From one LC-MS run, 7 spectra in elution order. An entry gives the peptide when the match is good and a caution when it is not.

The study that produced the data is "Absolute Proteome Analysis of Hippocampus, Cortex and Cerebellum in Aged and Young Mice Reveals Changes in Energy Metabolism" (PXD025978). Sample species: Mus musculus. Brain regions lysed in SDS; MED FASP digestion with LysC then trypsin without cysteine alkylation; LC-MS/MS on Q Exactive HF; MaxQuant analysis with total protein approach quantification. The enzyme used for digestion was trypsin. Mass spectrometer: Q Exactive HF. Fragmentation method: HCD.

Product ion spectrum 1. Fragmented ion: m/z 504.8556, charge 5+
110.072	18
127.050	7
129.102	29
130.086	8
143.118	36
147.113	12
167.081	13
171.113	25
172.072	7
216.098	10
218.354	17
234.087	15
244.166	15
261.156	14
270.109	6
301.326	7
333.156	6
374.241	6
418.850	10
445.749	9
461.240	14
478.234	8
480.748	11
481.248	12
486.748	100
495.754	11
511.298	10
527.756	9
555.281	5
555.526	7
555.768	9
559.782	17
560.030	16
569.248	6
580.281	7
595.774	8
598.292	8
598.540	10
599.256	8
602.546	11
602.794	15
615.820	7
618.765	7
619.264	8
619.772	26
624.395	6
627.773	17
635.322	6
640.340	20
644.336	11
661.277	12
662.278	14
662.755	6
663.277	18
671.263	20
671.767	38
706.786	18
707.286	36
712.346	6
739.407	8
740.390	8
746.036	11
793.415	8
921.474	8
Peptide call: IGNPLDRDTNHGPQN(deam)HEAHLRK
Estimated probability: 80%
Runners-up: IGNPLDRDTNHGPQ(deam)NHEAHLRK [5%]; other [15%]
What each peak is for the first candidate:
110.072	18	imm. H
127.050	7	n/a
129.102	29	y1-H2O
130.086	8	y1-NH3
143.118	36	a2
147.113	12	y1
167.081	13	n/a
171.113	25	b2
172.072	7	n/a
216.098	10	n/a
218.354	17	n/a
234.087	15	n/a
244.166	15	n/a
261.156	14	n/a
270.109	6	n/a
301.326	7	n/a
333.156	6	n/a
374.241	6	n/a
418.850	10	n/a
445.749	9	y7(2+)
461.240	14	n/a
478.234	8	n/a
480.748	11	n/a
481.248	12	n/a
486.748	100	n/a
495.754	11	n/a
511.298	10	n/a
527.756	9	n/a
555.281	5	n/a
555.526	7	n/a
555.768	9	n/a
559.782	17	n/a
560.030	16	n/a
569.248	6	n/a
580.281	7	n/a
595.774	8	n/a
598.292	8	n/a
598.540	10	n/a
599.256	8	n/a
602.546	11	n/a
602.794	15	n/a
615.820	7	y10(2+)
618.765	7	n/a
619.264	8	n/a
619.772	26	n/a
624.395	6	y5
627.773	17	n/a
635.322	6	y11-H2O(2+)
640.340	20	n/a
644.336	11	y11(2+)
661.277	12	n/a
662.278	14	n/a
662.755	6	n/a
663.277	18	n/a
671.263	20	n/a
671.767	38	n/a
706.786	18	n/a
707.286	36	n/a
712.346	6	n/a
739.407	8	n/a
740.390	8	n/a
746.036	11	y19(3+)
793.415	8	n/a
921.474	8	n/a

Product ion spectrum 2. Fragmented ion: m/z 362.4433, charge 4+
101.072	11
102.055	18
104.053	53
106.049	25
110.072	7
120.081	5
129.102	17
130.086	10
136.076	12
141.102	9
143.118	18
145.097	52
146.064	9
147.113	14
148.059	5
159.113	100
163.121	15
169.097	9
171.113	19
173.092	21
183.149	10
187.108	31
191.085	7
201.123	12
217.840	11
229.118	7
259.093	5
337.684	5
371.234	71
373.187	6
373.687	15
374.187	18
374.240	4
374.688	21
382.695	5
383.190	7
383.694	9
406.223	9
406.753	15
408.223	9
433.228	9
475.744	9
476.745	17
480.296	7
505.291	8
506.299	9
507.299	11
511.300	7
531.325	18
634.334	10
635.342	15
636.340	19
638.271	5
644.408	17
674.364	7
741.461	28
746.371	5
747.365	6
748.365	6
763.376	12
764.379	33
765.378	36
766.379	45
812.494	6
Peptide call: M(ox)RIGAEVYHNLK
Estimated probability: 50%
Runners-up: other [50%]
What each peak is:
101.072	11	n/a
102.055	18	imm. E
104.053	53	imm. M
106.049	25	n/a
110.072	7	imm. H
120.081	5	n/a
129.102	17	y1-H2O
130.086	10	y1-NH3
136.076	12	imm. Y
141.102	9	n/a
143.118	18	n/a
145.097	52	n/a
146.064	9	n/a
147.113	14	y1
148.059	5	n/a
159.113	100	n/a
163.121	15	n/a
169.097	9	n/a
171.113	19	n/a
173.092	21	n/a
183.149	10	n/a
187.108	31	n/a
191.085	7	n/a
201.123	12	n/a
217.840	11	n/a
229.118	7	b4-NH3(2+)
259.093	5	n/a
337.684	5	y5(2+)
371.234	71	n/a
373.187	6	n/a
373.687	15	n/a
374.187	18	n/a
374.240	4	y3
374.688	21	n/a
382.695	5	n/a
383.190	7	n/a
383.694	9	n/a
406.223	9	n/a
406.753	15	n/a
408.223	9	n/a
433.228	9	n/a
475.744	9	n/a
476.745	17	n/a
480.296	7	n/a
505.291	8	n/a
506.299	9	n/a
507.299	11	n/a
511.300	7	y4
531.325	18	n/a
634.334	10	n/a
635.342	15	n/a
636.340	19	n/a
638.271	5	n/a
644.408	17	n/a
674.364	7	y5
741.461	28	n/a
746.371	5	n/a
747.365	6	n/a
748.365	6	n/a
763.376	12	n/a
764.379	33	n/a
765.378	36	n/a
766.379	45	n/a
812.494	6	n/a

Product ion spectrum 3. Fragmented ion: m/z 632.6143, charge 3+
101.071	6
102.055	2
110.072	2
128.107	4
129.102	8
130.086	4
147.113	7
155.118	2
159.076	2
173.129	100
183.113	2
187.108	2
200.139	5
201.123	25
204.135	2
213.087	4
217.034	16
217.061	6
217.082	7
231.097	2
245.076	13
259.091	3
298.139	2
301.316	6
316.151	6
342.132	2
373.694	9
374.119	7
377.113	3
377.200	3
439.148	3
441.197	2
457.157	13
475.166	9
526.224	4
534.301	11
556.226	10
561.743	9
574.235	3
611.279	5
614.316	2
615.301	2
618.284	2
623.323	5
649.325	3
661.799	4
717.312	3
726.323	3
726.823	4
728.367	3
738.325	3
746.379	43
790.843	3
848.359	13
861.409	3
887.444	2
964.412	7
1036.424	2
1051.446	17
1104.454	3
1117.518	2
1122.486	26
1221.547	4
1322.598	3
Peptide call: TVDEETVASCDPDSSRGK
Estimated probability: 99%
What each peak is:
101.071	6	n/a
102.055	2	imm. E
110.072	2	n/a
128.107	4	n/a
129.102	8	y1-H2O
130.086	4	y1-NH3
147.113	7	y1
155.118	2	n/a
159.076	2	int AS
173.129	100	a2
183.113	2	b2-H2O
187.108	2	y2-NH3
200.139	5	n/a
201.123	25	b2
204.135	2	y2
213.087	4	int DP
217.034	16	n/a
217.061	6	n/a
217.082	7	int DE-CO
231.097	2	int ET
245.076	13	int DE
259.091	3	int EE
298.139	2	b3-H2O
301.316	6	n/a
316.151	6	b3
342.132	2	n/a
373.694	9	y7(2+)
374.119	7	int DEE
377.113	3	int ASCD
377.200	3	n/a
439.148	3	n/a
441.197	2	n/a
457.157	13	n/a
475.166	9	int DEET
526.224	4	y10(2+)
534.301	11	y5
556.226	10	b5-H2O
561.743	9	y11(2+)
574.235	3	b5
611.279	5	y12(2+)
614.316	2	n/a
615.301	2	n/a
618.284	2	n/a
623.323	5	n/a
649.325	3	y6
661.799	4	y13(2+)
717.312	3	y14-H2O(2+)
726.323	3	y14(2+)
726.823	4	y14(2+) isotope
728.367	3	y7-H2O
738.325	3	n/a
746.379	43	y7
790.843	3	y15(2+)
848.359	13	y16(2+)
861.409	3	y8
887.444	2	n/a
964.412	7	y9
1036.424	2	n/a
1051.446	17	y10
1104.454	3	n/a
1117.518	2	n/a
1122.486	26	y11
1221.547	4	y12
1322.598	3	y13

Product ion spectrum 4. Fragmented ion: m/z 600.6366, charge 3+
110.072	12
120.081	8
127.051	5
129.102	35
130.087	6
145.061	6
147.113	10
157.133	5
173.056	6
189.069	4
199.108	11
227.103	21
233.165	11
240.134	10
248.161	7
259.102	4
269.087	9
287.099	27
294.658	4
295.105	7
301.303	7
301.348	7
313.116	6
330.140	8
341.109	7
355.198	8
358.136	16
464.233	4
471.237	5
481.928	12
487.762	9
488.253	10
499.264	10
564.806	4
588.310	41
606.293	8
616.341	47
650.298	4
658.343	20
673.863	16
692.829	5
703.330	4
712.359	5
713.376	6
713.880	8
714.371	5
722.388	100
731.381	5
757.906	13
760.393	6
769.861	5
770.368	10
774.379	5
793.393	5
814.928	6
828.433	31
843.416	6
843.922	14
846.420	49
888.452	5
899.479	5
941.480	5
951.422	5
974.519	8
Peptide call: LFDLRDQHADPQTSR as its M+1 isotope
Estimated probability: 80%
Runners-up: other [20%]
What each peak is:
110.072	12	imm. H
120.081	8	imm. F
127.051	5	n/a
129.102	35	n/a
130.087	6	n/a
145.061	6	n/a
147.113	10	n/a
157.133	5	n/a
173.056	6	n/a
189.069	4	n/a
199.108	11	n/a
227.103	21	n/a
233.165	11	a2
240.134	10	n/a
248.161	7	n/a
259.102	4	n/a
269.087	9	n/a
287.099	27	n/a
294.658	4	y5(2+)
295.105	7	n/a
301.303	7	n/a
301.348	7	n/a
313.116	6	n/a
330.140	8	n/a
341.109	7	n/a
355.198	8	n/a
358.136	16	n/a
464.233	4	n/a
471.237	5	n/a
481.928	12	n/a
487.762	9	n/a
488.253	10	n/a
499.264	10	n/a
564.806	4	n/a
588.310	41	y5
606.293	8	b10(2+)
616.341	47	n/a
650.298	4	n/a
658.343	20	n/a
673.863	16	n/a
692.829	5	n/a
703.330	4	y6
712.359	5	y12(2+)
713.376	6	n/a
713.880	8	n/a
714.371	5	n/a
722.388	100	n/a
731.381	5	n/a
757.906	13	n/a
760.393	6	b6
769.861	5	y13(2+)
770.368	10	y13(2+) isotope
774.379	5	y7
793.393	5	n/a
814.928	6	n/a
828.433	31	n/a
843.416	6	y14(2+)
843.922	14	y14(2+) isotope
846.420	49	n/a
888.452	5	b7
899.479	5	n/a
941.480	5	n/a
951.422	5	n/a
974.519	8	n/a

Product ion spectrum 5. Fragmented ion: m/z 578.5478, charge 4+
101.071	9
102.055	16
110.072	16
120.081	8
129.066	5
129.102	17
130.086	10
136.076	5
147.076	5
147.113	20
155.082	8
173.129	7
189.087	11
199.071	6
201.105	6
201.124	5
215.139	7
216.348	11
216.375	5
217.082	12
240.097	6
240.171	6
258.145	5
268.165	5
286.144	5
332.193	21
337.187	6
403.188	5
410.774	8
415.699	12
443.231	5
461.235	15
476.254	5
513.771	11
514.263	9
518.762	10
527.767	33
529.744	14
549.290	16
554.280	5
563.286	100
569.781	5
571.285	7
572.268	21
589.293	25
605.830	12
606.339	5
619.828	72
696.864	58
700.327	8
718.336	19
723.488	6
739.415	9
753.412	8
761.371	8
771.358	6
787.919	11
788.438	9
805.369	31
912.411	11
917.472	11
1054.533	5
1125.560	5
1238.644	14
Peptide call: SSSSRTPLTHALPGLSEQEGQK as its M+1 isotope
Estimated probability: 99%
What each peak is:
101.071	9	imm. Q
102.055	16	imm. E
110.072	16	imm. H
120.081	8	n/a
129.066	5	n/a
129.102	17	y1-H2O
130.086	10	y1-NH3
136.076	5	n/a
147.076	5	a2
147.113	20	y1
155.082	8	int PG
173.129	7	int LS-CO
189.087	11	int SE-CO
199.071	6	int SE-H2O
201.105	6	n/a
201.124	5	int LS
215.139	7	int LT
216.348	11	n/a
216.375	5	n/a
217.082	12	int SE
240.097	6	n/a
240.171	6	n/a
258.145	5	y2-NH3
268.165	5	int LPG
286.144	5	y5-H2O(2+)
332.193	21	y3
337.187	6	n/a
403.188	5	y7(2+)
410.774	8	n/a
415.699	12	n/a
443.231	5	n/a
461.235	15	y4
476.254	5	n/a
513.771	11	n/a
514.263	9	n/a
518.762	10	b10-H2O(2+)
527.767	33	b10(2+)
529.744	14	n/a
549.290	16	n/a
554.280	5	b11-H2O(2+)
563.286	100	b11(2+)
569.781	5	n/a
571.285	7	y5-H2O
572.268	21	y5-NH3
589.293	25	y5
605.830	12	n/a
606.339	5	n/a
619.828	72	b12(2+)
696.864	58	b14(2+)
700.327	8	y6-H2O
718.336	19	y6
723.488	6	n/a
739.415	9	n/a
753.412	8	b15(2+)
761.371	8	n/a
771.358	6	n/a
787.919	11	b16-H2O(2+)
788.438	9	n/a
805.369	31	y7
912.411	11	n/a
917.472	11	b9
1054.533	5	b10
1125.560	5	b11
1238.644	14	b12

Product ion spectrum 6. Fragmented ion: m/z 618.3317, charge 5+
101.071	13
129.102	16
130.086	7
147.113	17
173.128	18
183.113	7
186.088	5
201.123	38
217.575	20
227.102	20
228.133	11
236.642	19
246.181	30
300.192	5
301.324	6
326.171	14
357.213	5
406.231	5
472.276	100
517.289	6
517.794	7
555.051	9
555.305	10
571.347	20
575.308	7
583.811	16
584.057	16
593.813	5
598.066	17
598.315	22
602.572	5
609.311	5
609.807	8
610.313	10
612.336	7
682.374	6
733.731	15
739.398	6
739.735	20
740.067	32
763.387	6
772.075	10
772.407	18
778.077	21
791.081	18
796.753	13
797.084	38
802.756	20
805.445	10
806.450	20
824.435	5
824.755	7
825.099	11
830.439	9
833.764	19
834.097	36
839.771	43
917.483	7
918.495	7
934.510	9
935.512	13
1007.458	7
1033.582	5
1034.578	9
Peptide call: (ac)-SEADGLRQRRPLRPQVVTDDGQVPEVK
Estimated probability: 35%
Runners-up: other [65%]
What each peak is:
101.071	13	imm. Q
129.102	16	y1-H2O
130.086	7	y1-NH3
147.113	17	y1
173.128	18	n/a
183.113	7	n/a
186.088	5	n/a
201.123	38	n/a
217.575	20	n/a
227.102	20	n/a
228.133	11	n/a
236.642	19	y4(2+)
246.181	30	y2
300.192	5	int VVT
301.324	6	n/a
326.171	14	int VPE
357.213	5	y3-H2O
406.231	5	n/a
472.276	100	y4
517.289	6	n/a
517.794	7	n/a
555.051	9	n/a
555.305	10	n/a
571.347	20	y5
575.308	7	n/a
583.811	16	n/a
584.057	16	n/a
593.813	5	n/a
598.066	17	n/a
598.315	22	n/a
602.572	5	n/a
609.311	5	n/a
609.807	8	n/a
610.313	10	n/a
612.336	7	n/a
682.374	6	y6-NH3
733.731	15	n/a
739.398	6	y7-NH3
739.735	20	b19(3+)
740.067	32	b19(3+) isotope
763.387	6	n/a
772.075	10	n/a
772.407	18	n/a
778.077	21	b20(3+)
791.081	18	n/a
796.753	13	n/a
797.084	38	b21(3+)
802.756	20	n/a
805.445	10	n/a
806.450	20	n/a
824.435	5	n/a
824.755	7	n/a
825.099	11	n/a
830.439	9	n/a
833.764	19	n/a
834.097	36	n/a
839.771	43	b22(3+)
917.483	7	n/a
918.495	7	n/a
934.510	9	n/a
935.512	13	n/a
1007.458	7	n/a
1033.582	5	n/a
1034.578	9	n/a

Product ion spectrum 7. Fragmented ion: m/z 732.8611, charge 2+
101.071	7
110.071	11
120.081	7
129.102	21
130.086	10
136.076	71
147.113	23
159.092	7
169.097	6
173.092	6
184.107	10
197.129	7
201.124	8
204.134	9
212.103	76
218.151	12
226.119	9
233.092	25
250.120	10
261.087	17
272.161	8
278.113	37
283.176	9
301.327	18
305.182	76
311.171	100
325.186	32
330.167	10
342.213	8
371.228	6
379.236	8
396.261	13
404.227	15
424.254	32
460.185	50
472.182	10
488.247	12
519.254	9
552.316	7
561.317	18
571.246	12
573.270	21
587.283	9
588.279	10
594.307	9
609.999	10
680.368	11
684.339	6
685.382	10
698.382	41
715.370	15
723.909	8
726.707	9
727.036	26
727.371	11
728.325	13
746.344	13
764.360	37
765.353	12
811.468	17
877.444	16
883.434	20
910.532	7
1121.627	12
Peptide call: YNPNVLPVQC(diox)TGK
Estimated probability: 85%
Runners-up: other [15%]
What each peak is:
101.071	7	imm. Q
110.071	11	n/a
120.081	7	n/a
129.102	21	y1-H2O
130.086	10	y1-NH3
136.076	71	imm. Y
147.113	23	y1
159.092	7	n/a
169.097	6	n/a
173.092	6	n/a
184.107	10	n/a
197.129	7	n/a
201.124	8	n/a
204.134	9	y2
212.103	76	n/a
218.151	12	n/a
226.119	9	n/a
233.092	25	n/a
250.120	10	a2
261.087	17	b2-NH3
272.161	8	n/a
278.113	37	b2
283.176	9	n/a
301.327	18	n/a
305.182	76	y3
311.171	100	int PNV
325.186	32	int PVQ
330.167	10	n/a
342.213	8	n/a
371.228	6	n/a
379.236	8	n/a
396.261	13	n/a
404.227	15	n/a
424.254	32	int PNVL
460.185	50	int PVQC(diox)
472.182	10	b4-NH3
488.247	12	n/a
519.254	9	n/a
552.316	7	n/a
561.317	18	n/a
571.246	12	b5-NH3
573.270	21	n/a
587.283	9	n/a
588.279	10	b5
594.307	9	y11(2+)
609.999	10	n/a
680.368	11	n/a
684.339	6	b6-NH3
685.382	10	n/a
698.382	41	n/a
715.370	15	n/a
723.909	8	n/a
726.707	9	n/a
727.036	26	n/a
727.371	11	n/a
728.325	13	n/a
746.344	13	y7-H2O
764.360	37	y7
765.353	12	n/a
811.468	17	n/a
877.444	16	y8
883.434	20	n/a
910.532	7	n/a
1121.627	12	n/a